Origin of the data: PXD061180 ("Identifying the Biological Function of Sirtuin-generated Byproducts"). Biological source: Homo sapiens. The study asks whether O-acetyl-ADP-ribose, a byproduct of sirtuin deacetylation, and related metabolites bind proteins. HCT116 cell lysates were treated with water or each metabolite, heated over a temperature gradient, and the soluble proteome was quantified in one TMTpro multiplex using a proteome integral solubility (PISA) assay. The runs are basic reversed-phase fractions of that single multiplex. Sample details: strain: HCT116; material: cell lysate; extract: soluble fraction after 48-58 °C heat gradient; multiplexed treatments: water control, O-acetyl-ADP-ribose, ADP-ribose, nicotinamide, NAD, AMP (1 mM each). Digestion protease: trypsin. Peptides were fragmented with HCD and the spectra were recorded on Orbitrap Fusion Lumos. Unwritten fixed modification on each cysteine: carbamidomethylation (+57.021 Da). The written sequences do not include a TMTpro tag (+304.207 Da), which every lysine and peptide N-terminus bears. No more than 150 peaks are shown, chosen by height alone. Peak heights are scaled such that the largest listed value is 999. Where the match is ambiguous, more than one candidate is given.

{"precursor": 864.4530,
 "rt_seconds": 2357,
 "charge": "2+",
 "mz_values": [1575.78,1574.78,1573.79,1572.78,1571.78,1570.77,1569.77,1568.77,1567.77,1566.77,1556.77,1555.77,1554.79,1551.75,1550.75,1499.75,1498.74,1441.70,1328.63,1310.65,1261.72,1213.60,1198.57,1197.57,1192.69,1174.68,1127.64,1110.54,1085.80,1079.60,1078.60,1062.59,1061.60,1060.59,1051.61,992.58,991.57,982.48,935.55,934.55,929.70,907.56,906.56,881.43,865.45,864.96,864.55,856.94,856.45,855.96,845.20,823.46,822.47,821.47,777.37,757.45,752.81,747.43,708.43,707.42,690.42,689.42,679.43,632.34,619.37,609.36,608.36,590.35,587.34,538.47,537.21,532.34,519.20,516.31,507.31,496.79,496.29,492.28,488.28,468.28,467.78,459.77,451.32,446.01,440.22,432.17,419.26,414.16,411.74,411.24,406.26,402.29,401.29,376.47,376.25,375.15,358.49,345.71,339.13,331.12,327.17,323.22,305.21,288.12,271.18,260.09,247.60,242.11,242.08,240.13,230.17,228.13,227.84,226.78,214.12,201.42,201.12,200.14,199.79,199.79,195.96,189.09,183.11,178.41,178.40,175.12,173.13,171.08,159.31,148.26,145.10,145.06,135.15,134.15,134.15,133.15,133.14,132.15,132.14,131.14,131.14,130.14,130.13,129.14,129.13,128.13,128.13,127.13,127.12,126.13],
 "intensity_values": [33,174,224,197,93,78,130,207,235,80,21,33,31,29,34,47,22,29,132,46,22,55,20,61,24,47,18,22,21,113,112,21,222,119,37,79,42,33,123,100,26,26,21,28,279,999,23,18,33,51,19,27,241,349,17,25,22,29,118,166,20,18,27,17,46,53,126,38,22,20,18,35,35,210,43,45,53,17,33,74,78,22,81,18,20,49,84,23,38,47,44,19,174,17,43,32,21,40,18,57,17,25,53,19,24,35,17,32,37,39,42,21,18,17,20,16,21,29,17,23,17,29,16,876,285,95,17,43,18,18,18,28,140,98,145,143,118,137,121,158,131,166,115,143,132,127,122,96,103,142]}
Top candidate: TTTVNIGSISTADGS
Reliability: high
Modified residues: only the fixed ones; Precursor mass error: +0.3 ppm; Share of listed intensity explained: 37%; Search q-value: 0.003; Protein: Exosome complex component RRP43 (EXOSC8, Q96B26)
Fragment matches: 821.47 (b5), 822.47 (b5 13C), 707.42 (b4), 130.14 (reporter), 131.14 (reporter), 134.15 (reporter), 129.14 (reporter), 133.15 (reporter), 126.13 (reporter), 135.15 (reporter), 132.15 (reporter), 129.13 (reporter), 131.14 (reporter), 128.13 (reporter), 608.36 (b3), 128.13 (reporter), 132.14 (reporter), 1060.59 (b8-H2O), 133.14 (reporter), 708.43 (b4 13C), 130.13 (reporter), 1079.60 (b8 13C), 1078.60 (b8), 127.12 (reporter), 934.55 (b6), 134.15 (reporter), 127.13 (reporter), 331.12 (y4-H2O), 305.21 (tag ion), 609.36 (b3 13C), 432.17 (y5-H2O), 406.26 (b1), 507.31 (b2), 991.57 (b7), 590.35 (b3-H2O), 519.20 (y6-H2O), 260.09 (y3-H2O), 375.15 (int(STAD)), 145.06 (y2-H2O), 679.43 (a4), 906.56 (a6), 288.12 (int(TAD)), 537.21 (y6), 689.42 (b4-H2O)